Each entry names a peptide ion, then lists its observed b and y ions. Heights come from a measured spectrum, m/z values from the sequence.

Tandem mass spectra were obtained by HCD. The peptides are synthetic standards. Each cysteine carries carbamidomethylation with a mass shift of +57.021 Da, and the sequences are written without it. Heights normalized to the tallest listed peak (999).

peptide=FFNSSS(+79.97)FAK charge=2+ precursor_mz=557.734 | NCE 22
147.113 50 y1
218.150 10 y2
295.144 480 b2
365.218 20 y3
409.187 100 b3
410.665 20 y7^2+
484.200 90 y8^2+
496.219 30 b4
532.217 30 y4
619.249 60 y5
706.281 230 y6
820.324 999 y7
967.392 180 y8

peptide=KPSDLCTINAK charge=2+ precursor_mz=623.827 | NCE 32
147.113 280 y1
218.150 320 y2
226.155 320 b2
313.187 40 b3
332.193 340 y3
401.692 20 b7^2+
428.214 70 b4
445.277 110 y4
515.255 30 b9^2+
541.298 80 b5
546.325 150 y5
550.774 80 b10^2+
559.779 649 y10^2+
701.329 90 b6
706.355 240 y6
802.376 210 b7
819.439 210 y7
915.460 230 b8
934.466 200 y8
1021.498 529 y9
1029.503 140 b9
1100.541 140 b10
1118.551 999 y10

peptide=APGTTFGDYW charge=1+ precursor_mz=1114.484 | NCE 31
169.097 320 b2
205.097 260 y1
327.166 340 b4
368.160 519 y2
428.214 420 b5
575.282 260 b6
747.331 999 b8
910.394 340 b9
1043.447 380 y9

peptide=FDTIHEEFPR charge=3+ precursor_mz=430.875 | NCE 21
263.103 130 b2
272.172 30 y2
307.650 20 b5^2+
364.150 10 b3
407.696 270 y6^2+
419.240 30 y3
464.238 80 y7^2+
514.762 569 y8^2+
548.283 40 y4
572.275 999 y9^2+
677.325 80 y5
814.384 60 y6

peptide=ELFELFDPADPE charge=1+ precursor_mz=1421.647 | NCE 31
243.134 350 b2
245.113 989 y2
360.140 310 y3
390.202 999 b3
519.245 679 b4
528.230 669 y5
632.329 380 b5

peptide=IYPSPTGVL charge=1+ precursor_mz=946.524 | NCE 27
277.155 70 b2
486.292 619 y5
573.324 50 y6
670.377 999 y7
716.361 40 b7
815.430 190 b8
833.440 140 y8

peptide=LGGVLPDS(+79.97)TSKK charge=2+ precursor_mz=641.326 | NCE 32
147.113 230 y1
171.113 120 b2
228.134 529 b3
327.203 729 b4
362.240 50 y3
421.686 200 y7^2+
440.287 60 b5
463.287 90 y4
478.228 160 y8^2+
556.273 100 y10^2+
584.784 50 y11^2+
630.286 70 y5
842.366 999 y7
955.450 260 y8
1111.539 50 y10